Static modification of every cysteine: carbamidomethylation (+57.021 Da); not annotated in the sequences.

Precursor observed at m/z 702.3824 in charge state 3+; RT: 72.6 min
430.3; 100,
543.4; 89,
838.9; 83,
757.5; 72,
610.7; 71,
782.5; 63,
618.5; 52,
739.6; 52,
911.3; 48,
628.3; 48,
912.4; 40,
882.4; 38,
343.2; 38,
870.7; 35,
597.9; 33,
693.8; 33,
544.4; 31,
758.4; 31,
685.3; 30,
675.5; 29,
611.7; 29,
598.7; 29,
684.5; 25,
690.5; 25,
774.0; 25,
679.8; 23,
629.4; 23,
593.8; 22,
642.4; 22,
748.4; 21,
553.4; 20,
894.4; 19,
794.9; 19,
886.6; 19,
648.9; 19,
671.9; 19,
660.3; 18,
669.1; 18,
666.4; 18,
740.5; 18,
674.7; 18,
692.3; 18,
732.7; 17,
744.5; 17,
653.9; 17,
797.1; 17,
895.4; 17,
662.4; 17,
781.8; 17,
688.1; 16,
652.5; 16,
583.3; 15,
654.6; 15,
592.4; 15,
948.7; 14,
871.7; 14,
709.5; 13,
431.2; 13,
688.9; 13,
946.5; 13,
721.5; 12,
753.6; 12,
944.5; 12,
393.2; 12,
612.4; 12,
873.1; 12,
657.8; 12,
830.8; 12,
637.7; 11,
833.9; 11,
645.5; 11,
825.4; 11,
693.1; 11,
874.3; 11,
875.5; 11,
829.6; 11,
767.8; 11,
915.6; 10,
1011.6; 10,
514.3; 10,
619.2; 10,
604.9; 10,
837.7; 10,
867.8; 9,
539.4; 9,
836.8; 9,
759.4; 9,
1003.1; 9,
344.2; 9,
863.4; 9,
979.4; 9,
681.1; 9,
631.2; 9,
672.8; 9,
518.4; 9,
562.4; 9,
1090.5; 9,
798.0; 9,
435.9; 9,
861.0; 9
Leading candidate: TNIGQNPGEPNLLDVISPAR
Certainty: firm, 99%
Other contenders: n/a
Theoretical neutral mass: 2104.0913 Da | Explained intensity: 39% | Precursor neutral mass: 2104.125 Da
Matched peaks: [(430.3, "y4"), (543.4, "y5"), (838.9, "b16++"), (757.5, "y7"), (618.5, "b12++"), (739.6, "y14++"), (628.3, "b6"), (882.4, "b17++"), (343.2, "y3"), (870.7, "y8"), (597.9, "y11++"), (544.4, "y5 isotope"), (758.4, "y7 isotope"), (629.4, "b6 isotope"), (642.4, "y6"), (894.4, "b9-NH3"), (732.7, "b14++"), (662.4, "y12++"), (871.7, "y8 isotope"), (431.2, "y4 isotope"), (514.3, "b5")]

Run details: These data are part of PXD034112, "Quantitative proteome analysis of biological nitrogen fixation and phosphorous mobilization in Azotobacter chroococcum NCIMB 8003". Sample details: organism: Azotobacter chroococcum; strain: NCIMB 8003; material: cells. Cleaved with trypsin. Fragment spectra were generated by CID and measured on Orbitrap Fusion. Fragments were measured at unit resolution, so match them within 0.5 m/z.